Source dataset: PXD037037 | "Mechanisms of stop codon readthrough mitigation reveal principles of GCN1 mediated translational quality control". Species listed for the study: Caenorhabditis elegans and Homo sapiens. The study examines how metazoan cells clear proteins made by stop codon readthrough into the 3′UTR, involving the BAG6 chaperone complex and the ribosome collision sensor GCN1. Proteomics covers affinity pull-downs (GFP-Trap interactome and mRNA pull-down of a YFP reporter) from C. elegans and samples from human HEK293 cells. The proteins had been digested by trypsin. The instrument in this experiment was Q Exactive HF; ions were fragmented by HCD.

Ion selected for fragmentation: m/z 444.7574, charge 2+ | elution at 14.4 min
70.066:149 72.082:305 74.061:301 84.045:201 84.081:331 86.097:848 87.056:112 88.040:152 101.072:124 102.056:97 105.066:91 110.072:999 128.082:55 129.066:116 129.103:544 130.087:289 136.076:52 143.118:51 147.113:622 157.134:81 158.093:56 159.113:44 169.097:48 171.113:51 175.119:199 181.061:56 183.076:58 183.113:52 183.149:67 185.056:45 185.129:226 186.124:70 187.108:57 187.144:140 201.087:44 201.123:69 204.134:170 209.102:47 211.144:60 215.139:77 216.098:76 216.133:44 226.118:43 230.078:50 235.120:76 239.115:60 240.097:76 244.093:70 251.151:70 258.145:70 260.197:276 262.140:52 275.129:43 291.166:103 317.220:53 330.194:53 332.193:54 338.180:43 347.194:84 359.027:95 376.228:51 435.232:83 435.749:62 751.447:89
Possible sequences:
* HPLSHLGK [confident]
PTMs: none; Formula: C40H65N13O10; Calculated monoisotopic mass: 887.4977 Da; Error: +2.8 ppm; Explained intensity: 56%; Source protein: Thioredoxin domain-containing protein (erp-44.1, Q304D5); Residues: 317-324; Observed mass: 887.500 Da; Stretches of unproven order: L3-S4
Assigned peaks: 70.07 -> imm. P; 84.08 -> imm. K-NH3; 86.10 -> imm. L/I; 110.07 -> imm. H; 129.10 -> y1-H2O; 130.09 -> y1-NH3; 143.12 -> LG-CO internal; 147.11 -> y1; 171.11 -> LG internal; 183.11 -> LS-H2O internal; 183.15 -> PL-CO internal; 186.12 -> y2-H2O; 187.11 -> y2-NH3; 201.12 -> LS internal; 204.13 -> y2; 211.14 -> PL internal; 235.12 -> b2; 251.15 -> HL internal; 317.22 -> y3; 330.19 -> b3-H2O; 338.18 -> LSH internal; 376.23 -> y7^2; 435.23 -> b4; 435.75 -> prec-H2O^2; 751.45 -> y7